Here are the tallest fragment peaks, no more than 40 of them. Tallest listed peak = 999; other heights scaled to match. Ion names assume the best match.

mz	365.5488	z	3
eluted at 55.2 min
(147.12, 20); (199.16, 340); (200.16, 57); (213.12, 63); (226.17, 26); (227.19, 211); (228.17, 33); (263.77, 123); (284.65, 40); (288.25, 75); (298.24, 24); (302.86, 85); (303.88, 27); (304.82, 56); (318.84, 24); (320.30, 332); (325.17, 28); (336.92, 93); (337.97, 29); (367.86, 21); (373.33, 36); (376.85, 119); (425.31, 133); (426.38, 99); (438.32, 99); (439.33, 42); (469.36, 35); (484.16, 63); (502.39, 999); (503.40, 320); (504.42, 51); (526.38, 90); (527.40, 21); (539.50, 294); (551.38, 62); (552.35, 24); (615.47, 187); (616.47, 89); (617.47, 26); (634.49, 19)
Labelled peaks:
288.25,y2 +LR
425.31,y3 +H
526.38,y4 +T
263.77,y4^2
320.30,y5^2 +L
376.85,y6^2 +L
226.17,b2-H2O
227.19,b2-NH3
325.17,b3-H2O
438.32,b4-H2O
551.38,b5-H2O
527.40,y4+i
Proposed peptides: {"QDVLLTHLR": 0.99}
Modified residues: none | Molecular formula: C48H83N15O14 | Theoretical neutral mass: 1093.6244 Da | Precursor mass error: +0.2 ppm | Cleavages seen: 5 of 8 | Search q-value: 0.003 | Protein: P110 membrane protein (p110, Q600G1) | Protein positions: 200-208 | Species: Mesomycoplasma hyopneumoniae | Peptide ends: one end was not made by the enzyme | Order not fixed by the main ion series: Q1-V3, L8-R9

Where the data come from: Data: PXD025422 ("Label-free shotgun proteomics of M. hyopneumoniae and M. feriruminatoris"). Species in the dataset: Mesomycoplasma hyopneumoniae 232 and Mycoplasma feriruminatoris. Sample conditions: strain: 232; material: cells; medium: Hayflick medium without glucose with 0.5% sodium pyruvate; time: 48 h growth. The peptides come from proteins digested with trypsin. Measured on LTQ Orbitrap Velos (CID). Fragment masses are of low resolution, good to about 0.5 m/z.